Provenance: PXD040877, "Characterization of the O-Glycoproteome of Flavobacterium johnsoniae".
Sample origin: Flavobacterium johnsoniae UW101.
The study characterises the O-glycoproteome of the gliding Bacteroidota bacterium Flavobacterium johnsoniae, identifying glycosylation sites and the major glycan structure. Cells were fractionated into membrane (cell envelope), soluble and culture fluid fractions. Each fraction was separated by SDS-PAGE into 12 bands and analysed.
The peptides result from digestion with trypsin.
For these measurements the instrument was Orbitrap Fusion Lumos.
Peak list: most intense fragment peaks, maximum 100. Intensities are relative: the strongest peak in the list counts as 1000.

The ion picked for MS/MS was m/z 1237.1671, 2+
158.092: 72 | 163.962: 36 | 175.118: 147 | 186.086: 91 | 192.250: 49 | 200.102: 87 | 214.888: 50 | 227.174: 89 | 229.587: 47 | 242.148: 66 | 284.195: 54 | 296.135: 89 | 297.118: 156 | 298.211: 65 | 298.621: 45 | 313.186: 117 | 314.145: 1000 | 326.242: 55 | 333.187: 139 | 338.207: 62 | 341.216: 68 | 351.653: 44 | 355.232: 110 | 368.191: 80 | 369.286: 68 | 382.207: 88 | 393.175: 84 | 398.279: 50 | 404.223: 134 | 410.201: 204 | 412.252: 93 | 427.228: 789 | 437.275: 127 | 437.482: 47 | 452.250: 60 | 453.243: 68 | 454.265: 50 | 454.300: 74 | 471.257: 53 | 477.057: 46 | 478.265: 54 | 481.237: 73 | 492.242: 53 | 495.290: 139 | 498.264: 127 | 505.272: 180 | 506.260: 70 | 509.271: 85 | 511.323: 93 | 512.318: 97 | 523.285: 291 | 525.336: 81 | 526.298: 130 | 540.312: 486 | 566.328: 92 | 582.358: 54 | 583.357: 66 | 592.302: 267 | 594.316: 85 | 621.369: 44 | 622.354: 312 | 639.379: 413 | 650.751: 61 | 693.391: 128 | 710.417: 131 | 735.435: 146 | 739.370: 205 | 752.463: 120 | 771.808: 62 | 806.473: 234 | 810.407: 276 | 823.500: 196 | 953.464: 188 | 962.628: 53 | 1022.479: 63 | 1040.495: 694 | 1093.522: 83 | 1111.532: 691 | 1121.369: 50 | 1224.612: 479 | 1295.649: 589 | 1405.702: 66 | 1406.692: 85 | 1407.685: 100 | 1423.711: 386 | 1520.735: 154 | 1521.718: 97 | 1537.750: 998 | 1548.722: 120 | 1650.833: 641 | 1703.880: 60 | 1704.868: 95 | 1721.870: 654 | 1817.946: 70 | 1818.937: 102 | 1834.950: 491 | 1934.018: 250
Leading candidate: NAQLLVLAINQALASE[+14.0157]AFSTAGTR 90%
Modified residues: methylation on E16; Elemental formula: C108H181N31O35; Monoisotopic mass: 2472.3336 Da; Matched intensity: 81%; Taxon: Flavobacterium johnsoniae; Measured neutral mass: 2472.320 Da; Order not shown by the fragments: N1-A2, G22-T23
Peak annotations: 158.09 (a2) | 175.12 (y1) | 186.09 (b2) | 200.10 (internal AQ) | 227.17 (internal LL) | 242.15 (internal QL) | 284.20 (internal VLA) | 296.14 (b3-H2O) | 297.12 (b3-NH3) | 298.21 (internal LAI) | 313.19 (internal AQL) | 314.15 (b3) | 326.24 (internal LLV) | 333.19 (y3) | 355.23 (internal QLL) | 404.22 (y4) | 410.20 (b4-NH3) | 412.25 (internal LAIN) | 427.23 (b4) | 454.30 (internal QLLV) | 505.27 (y5) | 512.32 (a5) | 523.29 (b5-NH3) | 540.31 (b5) | 592.30 (y6) | 621.37 (b6-H2O) | 622.35 (b6-NH3) | 639.38 (b6) | 735.44 (b7-NH3) | 739.37 (y7) | 752.46 (b7) | 806.47 (b8-NH3) | 810.41 (y8) | 823.50 (b8) | 953.46 (y9) | 1022.48 (y10-H2O) | 1040.50 (y10) | 1093.52 (y11-H2O) | 1111.53 (y11) | 1224.61 (y12) | 1295.65 (y13) | 1405.70 (y14-H2O) | 1406.69 (y14-NH3) | 1407.69 (y14-NH3 iso1) | 1423.71 (y14) | 1520.74 (y15-NH3) | 1537.75 (y15) | 1650.83 (y16) | 1721.87 (y17) | 1817.95 (y18-NH3) | 1818.94 (y18-NH3 iso1) | 1834.95 (y18) | 1934.02 (y19)